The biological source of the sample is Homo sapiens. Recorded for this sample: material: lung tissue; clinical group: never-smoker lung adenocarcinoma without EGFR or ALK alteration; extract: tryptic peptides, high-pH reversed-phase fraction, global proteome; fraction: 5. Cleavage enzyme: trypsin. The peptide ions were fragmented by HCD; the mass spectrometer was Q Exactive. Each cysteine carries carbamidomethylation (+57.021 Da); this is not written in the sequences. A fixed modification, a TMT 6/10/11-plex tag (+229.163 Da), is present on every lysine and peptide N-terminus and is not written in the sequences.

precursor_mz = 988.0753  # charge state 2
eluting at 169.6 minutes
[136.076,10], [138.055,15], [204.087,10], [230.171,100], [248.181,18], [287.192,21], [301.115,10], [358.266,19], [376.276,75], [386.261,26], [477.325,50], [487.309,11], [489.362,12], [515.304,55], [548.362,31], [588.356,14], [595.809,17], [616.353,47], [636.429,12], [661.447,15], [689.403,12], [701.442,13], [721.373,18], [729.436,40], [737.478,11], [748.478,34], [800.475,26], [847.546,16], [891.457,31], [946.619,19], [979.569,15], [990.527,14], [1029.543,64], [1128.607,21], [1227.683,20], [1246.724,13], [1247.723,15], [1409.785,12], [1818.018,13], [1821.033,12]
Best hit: GVETIANDVVSLATK
Assignment confidence: 0.99
Modified residues: only the fixed ones | Formula: C81[13C]8H153N19[15N]2O28 | Theoretical neutral mass: 1974.1403 Da | Precursor error: -2.2 ppm | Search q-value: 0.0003 | Protein's organism: Homo sapiens | Observed mass: 1974.136 Da
Ion assignments: 230.17: tag ion, 287.19: b1+, 301.12: internal AND, 358.27: a2+, 376.28: y1+, 386.26: b2+, 477.33: y2+, 487.31: a3+, 515.30: b3+, 548.36: y3+, 588.36: a4+, 616.35: b4+, 661.45: y4+, 701.44: a5+, 729.44: b5+, 748.48: y5+, 800.48: b6+, 847.55: y6+, 946.62: y7+, 979.57: precursor-NH3++, 1029.54: b8+, 1128.61: b9+, 1227.68: b10+, 1246.72: y10+, 1247.72: y10+ isotope, 1409.79: b12-H2O+